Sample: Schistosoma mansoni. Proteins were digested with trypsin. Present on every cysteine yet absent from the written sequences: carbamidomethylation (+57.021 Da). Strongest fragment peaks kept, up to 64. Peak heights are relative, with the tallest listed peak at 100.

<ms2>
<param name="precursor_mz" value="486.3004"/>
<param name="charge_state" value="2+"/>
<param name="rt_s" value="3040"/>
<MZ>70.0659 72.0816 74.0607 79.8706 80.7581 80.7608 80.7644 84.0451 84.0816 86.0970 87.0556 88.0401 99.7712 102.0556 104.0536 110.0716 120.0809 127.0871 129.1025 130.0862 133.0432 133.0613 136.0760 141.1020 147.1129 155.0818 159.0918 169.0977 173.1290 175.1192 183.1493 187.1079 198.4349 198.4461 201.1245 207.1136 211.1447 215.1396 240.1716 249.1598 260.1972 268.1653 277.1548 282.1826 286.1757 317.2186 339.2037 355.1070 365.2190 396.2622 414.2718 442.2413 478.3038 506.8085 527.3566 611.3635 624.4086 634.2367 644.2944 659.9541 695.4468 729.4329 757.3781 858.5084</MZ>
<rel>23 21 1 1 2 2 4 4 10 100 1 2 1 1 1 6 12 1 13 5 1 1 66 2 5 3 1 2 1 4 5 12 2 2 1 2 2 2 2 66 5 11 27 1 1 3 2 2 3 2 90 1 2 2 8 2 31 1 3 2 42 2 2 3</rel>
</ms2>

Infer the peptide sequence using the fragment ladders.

Precursor m/z 486.3004, charge 2+, neutral mass 970.586 Da.

From a start of water plus a proton (19.018), the y ions read from the C-terminal end:
y1 147.1129: +128.0951 = K
y2 260.1972: +113.0843 = L/I
y3 317.2186: +57.0214 = G
y4 414.2718: +97.0532 = P
y5 527.3566: +113.0848 = L/I
y6 624.4086: +97.0520 = P
y7 695.4468: +71.0382 = A
y8 858.5084: +163.0616 = Y
Step from the final y ion to the whole peptide (MH+): 113.09 = L/I

This spectrum was matched to LYAPLPGLK, which has a computed mass of 970.585 Da. The mass differences alone cannot distinguish L from I.

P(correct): 99%
Fragment matches: immonium P (70.07), immonium K-NH3 (84.08), immonium L/I (86.10), internal PG-CO (127.09), y1-H2O (129.10), y1-NH3 (130.09), immonium Y (136.08), internal AP-CO (141.10), y1 (147.11), internal PG (155.08), internal AP (169.10), internal PL-CO (183.15), internal PL (211.14), a2 (249.16), y2 (260.20), internal LPG (268.17), b2 (277.15), internal APL (282.18), y3 (317.22), internal PLPG (365.22), y4-H2O (396.26), y4 (414.27), internal PLPGL (478.30), y5 (527.36), y6 (624.41), y7 (695.45), y8 (858.51)